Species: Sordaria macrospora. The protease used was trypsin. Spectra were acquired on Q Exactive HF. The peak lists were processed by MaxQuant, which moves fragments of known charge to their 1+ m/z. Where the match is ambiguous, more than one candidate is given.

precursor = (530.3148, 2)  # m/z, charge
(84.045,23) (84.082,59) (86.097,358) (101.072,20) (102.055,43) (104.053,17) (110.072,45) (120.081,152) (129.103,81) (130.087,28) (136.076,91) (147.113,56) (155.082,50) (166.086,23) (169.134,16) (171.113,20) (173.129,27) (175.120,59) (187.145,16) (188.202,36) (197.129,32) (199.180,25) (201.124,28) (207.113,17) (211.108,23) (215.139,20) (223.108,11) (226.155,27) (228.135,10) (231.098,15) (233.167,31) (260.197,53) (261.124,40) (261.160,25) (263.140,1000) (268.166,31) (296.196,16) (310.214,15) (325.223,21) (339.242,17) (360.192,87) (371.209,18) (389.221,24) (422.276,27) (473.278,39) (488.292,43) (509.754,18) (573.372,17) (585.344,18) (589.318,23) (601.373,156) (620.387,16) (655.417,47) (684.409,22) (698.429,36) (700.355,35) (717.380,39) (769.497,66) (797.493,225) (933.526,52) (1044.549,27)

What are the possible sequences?
- KPYVLPVPF	0.99

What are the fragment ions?
263.140: y(2); 86.097: Imm-L/I; 797.493: b(7); 601.373: b(5); 120.081: Imm-F; 136.076: Imm-Y; 360.192: int. PYV; 769.497: a(7); 84.082: Imm-K-NH3; 488.292: b(4); 261.124: int. PY; 473.278: int. PYVL; 698.429: b(6); 197.129: int. PV; 226.155: b(2); 389.221: b(3); 166.086: y(1); 371.209: b(3)-H2O; 169.134: int. PV-CO; 310.214: int. VLP

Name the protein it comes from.
Enolase (SMACR_00379, A0A8S8ZQ61), residues 142 to 150.

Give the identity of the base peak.
The ion observed at m/z 263.140 is y(2). It represents the last 2 residues (PF), charge 1+.

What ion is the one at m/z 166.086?
m/z 166.086: y(1), the last residue (F), charge 1+.